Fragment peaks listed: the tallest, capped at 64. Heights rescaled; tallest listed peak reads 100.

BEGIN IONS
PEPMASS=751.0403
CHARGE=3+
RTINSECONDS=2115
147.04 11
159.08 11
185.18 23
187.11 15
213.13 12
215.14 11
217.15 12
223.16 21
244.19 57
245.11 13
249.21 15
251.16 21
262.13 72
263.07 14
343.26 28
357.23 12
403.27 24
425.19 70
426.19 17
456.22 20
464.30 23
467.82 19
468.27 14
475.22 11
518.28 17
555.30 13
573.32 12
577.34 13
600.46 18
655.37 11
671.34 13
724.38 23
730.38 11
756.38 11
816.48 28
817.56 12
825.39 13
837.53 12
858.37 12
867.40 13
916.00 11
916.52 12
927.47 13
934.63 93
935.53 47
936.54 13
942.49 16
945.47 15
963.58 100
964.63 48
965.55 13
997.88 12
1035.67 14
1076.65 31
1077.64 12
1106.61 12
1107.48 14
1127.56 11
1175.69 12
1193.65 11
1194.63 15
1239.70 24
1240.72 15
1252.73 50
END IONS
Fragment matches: y8 = 934.63 | y2 = 262.13 | y2-H2O = 244.19 | y8 isotope = 935.53 | y20(2+) = 1076.65 | b4 = 403.27 | y6 = 724.38 | y4 = 464.30 | y8(2+) = 467.82 | b2 = 187.11 | b9 = 945.47 | y9 = 1035.67 | b9-H2O = 927.47 | y5 = 577.34 | b8 = 858.37 | b11(2+) = 573.32 | y7 = 837.53 | y10 = 1106.61 | y1 = 147.04 | b11-H2O = 1127.56 | a2 = 159.08 | y11 = 1193.65
Best candidate: VSTDPENDSLSATPLFITTDK
Est. probability: 99%
Calculated mass: 2250.0903 Da
Matched intensity: 40%
From protein: LTD domain-containing protein (Nmar_0616, A9A383)
Location: 718-738
Protein's organism: Nitrosopumilus maritimus
Neutral mass: 2250.099 Da

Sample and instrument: This sample is of Nitrosopumilus maritimus SCM1 origin. Sample conditions: strain: SCM1; material: whole cells; medium: trace metal clean medium with 1 mM ammonia. Peptides were produced with trypsin as the protease. MS used: Orbitrap Fusion. Low-resolution MS/MS; allow 0.5 m/z on fragment masses.